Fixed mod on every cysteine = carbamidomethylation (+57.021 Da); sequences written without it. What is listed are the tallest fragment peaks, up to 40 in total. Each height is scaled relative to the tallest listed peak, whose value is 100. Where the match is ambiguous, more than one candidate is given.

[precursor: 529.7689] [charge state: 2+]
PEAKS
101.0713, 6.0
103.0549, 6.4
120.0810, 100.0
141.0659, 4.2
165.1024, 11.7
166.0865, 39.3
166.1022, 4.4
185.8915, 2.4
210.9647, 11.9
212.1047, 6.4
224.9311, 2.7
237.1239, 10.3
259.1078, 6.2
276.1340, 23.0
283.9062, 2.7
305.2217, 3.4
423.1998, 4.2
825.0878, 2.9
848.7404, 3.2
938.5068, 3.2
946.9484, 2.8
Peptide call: FQFQIGTAF (very strong)
Formula: C52H71N11O13; Mass error: -0.0 ppm; Backbone bonds with an ion: 4 of 8; Source protein: Outer membrane protein assembly factor BamA (bamA, Q0KA24); Location: 793-801
Matched peaks: 166.0865: y1, 237.1239: y2, 276.1340: b2, 423.1998: b3, 259.1078: b2-17, 101.0713: imm Q, 120.0810: imm F

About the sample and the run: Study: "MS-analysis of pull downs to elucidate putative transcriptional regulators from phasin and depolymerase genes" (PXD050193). Source organism: Cupriavidus necator H16. Conditions of this sample: strain: Re2058/pCB113 (derived from H16); material: promoter pull-down eluate from crude protein extract; medium: mineral salts medium with canola oil and urea; treatment: promoter DNA pull-down. For digestion, trypsin was used. The spectra were recorded on Q Exactive HF. These are deconvoluted peaks, so an ion of higher charge, the precursor included, can appear at its 1+ m/z.